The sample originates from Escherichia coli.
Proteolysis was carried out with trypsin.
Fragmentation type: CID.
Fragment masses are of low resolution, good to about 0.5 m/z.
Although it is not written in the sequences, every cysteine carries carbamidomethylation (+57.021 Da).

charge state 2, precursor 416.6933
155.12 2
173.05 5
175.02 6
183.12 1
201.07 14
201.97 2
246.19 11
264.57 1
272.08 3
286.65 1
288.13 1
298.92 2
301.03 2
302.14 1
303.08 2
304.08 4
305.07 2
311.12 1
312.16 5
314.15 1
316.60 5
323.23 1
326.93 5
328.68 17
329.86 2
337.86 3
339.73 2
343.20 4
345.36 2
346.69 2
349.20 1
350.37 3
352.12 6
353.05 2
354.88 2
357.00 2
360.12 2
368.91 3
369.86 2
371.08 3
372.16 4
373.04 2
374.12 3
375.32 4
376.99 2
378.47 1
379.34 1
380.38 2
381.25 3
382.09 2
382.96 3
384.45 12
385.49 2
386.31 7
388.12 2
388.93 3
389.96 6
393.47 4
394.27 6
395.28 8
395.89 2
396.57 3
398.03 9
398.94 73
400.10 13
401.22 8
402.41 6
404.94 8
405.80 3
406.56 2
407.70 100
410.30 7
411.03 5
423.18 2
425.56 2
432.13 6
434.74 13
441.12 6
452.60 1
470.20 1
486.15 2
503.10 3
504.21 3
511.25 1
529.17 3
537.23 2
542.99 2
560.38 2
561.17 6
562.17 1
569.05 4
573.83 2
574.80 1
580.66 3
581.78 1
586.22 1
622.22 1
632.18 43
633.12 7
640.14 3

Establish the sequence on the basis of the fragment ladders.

At charge 2+, a precursor m/z of 416.6933 gives a neutral mass of 831.372 Da.

The y ladder begins at 19.018 (water plus a proton) and is read from the C-terminus:
y1 175.02: +156.00 = R
y2 304.08: +129.06 = E
y3 432.13: +128.05 = K/Q
y4 561.17: +129.04 = E
y5 632.18: +71.01 = A
Going from the last y ion to the whole peptide (MH+): 200.20 = a gap that fits A + E, or L/I + S, or T + V (order open)

b series, reading in from the N-terminus, initial value a proton (1.007):
b2 201.07: +200.06 = a gap that fits A + E, or L/I + S, or T + V (order open)
b3 272.08: +71.01 = A
b5 529.17: +257.09 = a gap that fits A + W, or C(+57.02) + P, or E + K/Q, or R + T (order open)
Step from the final b ion to the whole peptide (MH+ - H2O): 285.20 = a gap that fits E + R, or V + W (order open)

Partial sequence: [gap 200.06]AE(K/Q)ER.

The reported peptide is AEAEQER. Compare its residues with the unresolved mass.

- AE: calculated 200.080, observed 200.06
Total: 831.372 Da calculated, 831.372 Da from the precursor.

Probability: 0.98
Peak annotations:
y1	175.02
y2	304.08
y3	432.13
y4	561.17
y5	632.18
b2	201.07
b3	272.08
b5	529.17
b6-H2O	640.14
a2	173.05
precursor-H2O 2+	407.70
y4 13C	562.17
y5 13C	633.12